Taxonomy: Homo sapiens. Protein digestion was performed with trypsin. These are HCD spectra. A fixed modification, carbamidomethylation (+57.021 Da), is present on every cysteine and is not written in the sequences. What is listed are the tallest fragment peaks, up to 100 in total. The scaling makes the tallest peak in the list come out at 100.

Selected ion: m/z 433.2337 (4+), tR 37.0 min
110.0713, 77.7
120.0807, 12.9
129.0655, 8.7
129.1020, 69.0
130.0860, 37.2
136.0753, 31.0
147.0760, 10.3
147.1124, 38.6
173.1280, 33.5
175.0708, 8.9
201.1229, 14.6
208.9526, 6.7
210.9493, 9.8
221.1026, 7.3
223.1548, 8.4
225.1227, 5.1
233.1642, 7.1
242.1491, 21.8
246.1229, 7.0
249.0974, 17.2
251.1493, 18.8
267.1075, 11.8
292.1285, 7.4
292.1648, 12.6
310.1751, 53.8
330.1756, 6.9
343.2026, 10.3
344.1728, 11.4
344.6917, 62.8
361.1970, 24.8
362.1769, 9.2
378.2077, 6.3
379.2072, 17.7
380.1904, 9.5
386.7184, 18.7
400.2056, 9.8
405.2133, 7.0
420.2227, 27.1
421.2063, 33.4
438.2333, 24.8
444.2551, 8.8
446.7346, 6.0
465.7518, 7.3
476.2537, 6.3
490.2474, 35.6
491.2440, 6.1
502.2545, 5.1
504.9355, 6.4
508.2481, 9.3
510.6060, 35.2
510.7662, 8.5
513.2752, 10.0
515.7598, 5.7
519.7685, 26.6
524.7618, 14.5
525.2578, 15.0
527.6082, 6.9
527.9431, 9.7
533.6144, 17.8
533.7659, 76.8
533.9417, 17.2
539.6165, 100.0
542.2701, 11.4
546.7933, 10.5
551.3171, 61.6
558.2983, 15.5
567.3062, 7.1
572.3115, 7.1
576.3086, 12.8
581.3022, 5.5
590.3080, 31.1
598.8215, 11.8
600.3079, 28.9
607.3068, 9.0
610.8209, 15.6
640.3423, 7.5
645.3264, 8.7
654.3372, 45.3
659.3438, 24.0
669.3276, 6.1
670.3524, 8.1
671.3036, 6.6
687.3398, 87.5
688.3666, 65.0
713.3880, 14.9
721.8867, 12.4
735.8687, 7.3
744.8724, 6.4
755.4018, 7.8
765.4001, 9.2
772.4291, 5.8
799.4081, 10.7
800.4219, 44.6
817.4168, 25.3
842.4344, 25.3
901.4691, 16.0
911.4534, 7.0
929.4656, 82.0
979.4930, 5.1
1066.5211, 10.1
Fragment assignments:
  110.0713 imm. H
  129.1020 y1-H2O
  130.0860 y1-NH3
  136.0753 imm. Y
  147.0760 y2-NH3++
  147.1124 y1
  173.1280 a2
  175.0708 int(SS)
  201.1229 b2
  223.1548 int(HL-CO)
  242.1491 int(LQ)
  249.0974 int(EH-H2O)
  251.1493 int(HL)
  267.1075 int(EH)
  292.1285 int(QY)
  292.1648 y2-H2O
  310.1751 y2
  344.6917 y5++
  379.2072 int(HLQ)
  380.1904 int(LEH)
  400.2056 y6-H2O++
  405.2133 int(LQY)
  420.2227 y3-H2O
  421.2063 y3-NH3
  438.2333 y3
  444.2551 int(SSLR)
  465.7518 y7++
  508.2481 int(EHLQ)
  510.6060 y12+++
  513.2752 int(LRNE)
  539.6165 y13+++
  542.2701 int(HLQY)
  551.3171 y4
  581.3022 b10-H2O++
  590.3080 b10++
  721.8867 y11++
  765.4001 y12++
  772.4291 a7
  799.4081 y6-H2O
  800.4219 b7
  817.4168 y6
Interpretation: ISSLRNELEHLQYK 0.99
Modified residues: none
Molecular formula: C76H124N22O24
Error: -5.9 ppm
Intensity explained: 52%
From protein: BBSome complex member BBS7 (BBS7, Q8IWZ6)
Location: 342-355
Species: Homo sapiens
Observed mass: 1728.906 Da
Residues the ladder does not order: L4-E7